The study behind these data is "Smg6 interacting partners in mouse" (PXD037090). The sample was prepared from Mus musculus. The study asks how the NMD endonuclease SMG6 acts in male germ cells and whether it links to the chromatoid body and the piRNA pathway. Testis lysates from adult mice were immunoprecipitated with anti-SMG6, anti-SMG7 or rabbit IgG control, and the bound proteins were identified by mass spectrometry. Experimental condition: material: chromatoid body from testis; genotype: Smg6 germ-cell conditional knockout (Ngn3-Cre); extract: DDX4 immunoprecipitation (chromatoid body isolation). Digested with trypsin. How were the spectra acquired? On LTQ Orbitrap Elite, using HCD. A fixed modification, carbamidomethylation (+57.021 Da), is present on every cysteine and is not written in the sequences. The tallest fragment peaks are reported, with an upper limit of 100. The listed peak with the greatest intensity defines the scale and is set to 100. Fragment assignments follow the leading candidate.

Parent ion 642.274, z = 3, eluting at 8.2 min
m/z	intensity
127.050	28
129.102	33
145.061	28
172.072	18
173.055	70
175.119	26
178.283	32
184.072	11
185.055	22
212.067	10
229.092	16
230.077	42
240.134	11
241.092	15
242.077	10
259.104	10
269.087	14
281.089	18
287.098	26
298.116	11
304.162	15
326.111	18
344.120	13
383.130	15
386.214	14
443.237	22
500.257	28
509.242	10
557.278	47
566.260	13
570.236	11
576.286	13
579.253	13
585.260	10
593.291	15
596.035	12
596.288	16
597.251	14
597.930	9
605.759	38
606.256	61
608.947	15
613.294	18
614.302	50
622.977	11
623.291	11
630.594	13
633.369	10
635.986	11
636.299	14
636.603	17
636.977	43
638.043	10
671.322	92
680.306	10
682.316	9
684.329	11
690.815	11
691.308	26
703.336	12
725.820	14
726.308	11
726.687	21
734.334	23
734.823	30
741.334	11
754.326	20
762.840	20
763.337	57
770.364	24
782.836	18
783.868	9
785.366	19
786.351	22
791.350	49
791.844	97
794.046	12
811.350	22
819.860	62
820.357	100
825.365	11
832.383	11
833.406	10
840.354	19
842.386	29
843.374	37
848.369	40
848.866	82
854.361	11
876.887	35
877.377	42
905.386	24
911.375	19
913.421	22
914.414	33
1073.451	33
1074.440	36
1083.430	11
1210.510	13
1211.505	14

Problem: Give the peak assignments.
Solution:
m/z 175.119: y1 +R
m/z 386.214: y4 +GGP
m/z 443.237: y5 +G
m/z 500.257: y6 +G
m/z 557.278: y7 +G
m/z 614.302: y8 +G
m/z 671.322: y9 +G
m/z 785.366: y10 +N
m/z 842.386: y11 +G
m/z 913.421: y12 +A
m/z 1073.451: y13 +C
m/z 1210.510: y14 +H
m/z 605.759: y14²⁺
m/z 690.815: y16²⁺ +GL
m/z 734.334: y17²⁺ +S
m/z 762.840: y18²⁺ +G
m/z 791.350: y19²⁺ +G
m/z 819.860: y20²⁺ +G
m/z 848.369: y21²⁺ +G
m/z 876.887: y22²⁺ +G
m/z 905.386: y23²⁺ +G
m/z 173.055: b2 +N[Deamidated]G
m/z 230.077: b3 +G
m/z 287.098: b4 +G
m/z 344.120: b5 +G
m/z 1083.430: b13
m/z 825.365: y11-NH3
m/z 597.251: y14-NH3²⁺
m/z 725.820: y17-NH3²⁺
m/z 754.326: y18-NH3²⁺
m/z 782.836: y19-NH3²⁺
m/z 811.350: y20-NH3²⁺
m/z 212.067: b3-H2O
m/z 269.087: b4-H2O
m/z 326.111: b5-H2O
m/z 383.130: b6-H2O
m/z 145.061: a2
m/z 259.104: a4
m/z 636.603: precursor-NH3³⁺
m/z 172.072: internal-GN
m/z 229.092: internal-GNG
m/z 820.357: y20²⁺ iso1
m/z 1211.505: y14 iso1

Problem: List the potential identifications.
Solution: N[Deamidated]GGGGGGSGLHCAGNGGGGGGGPR
Assignment confidence: 90%

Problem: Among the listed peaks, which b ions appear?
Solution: b2, b3, b4, b5 and b13.

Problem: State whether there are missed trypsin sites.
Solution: The peptide contains none.

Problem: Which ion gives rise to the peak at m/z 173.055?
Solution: The peak at m/z 173.055 comes from b2, that is, the first 2 residues (NG), charge 1+.

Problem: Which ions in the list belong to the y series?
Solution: y1, y4, y5, y6, y7, y8, y9, y10, y11, y12, y13, y14, y16, y17, y18, y19, y20, y21, y22 and y23.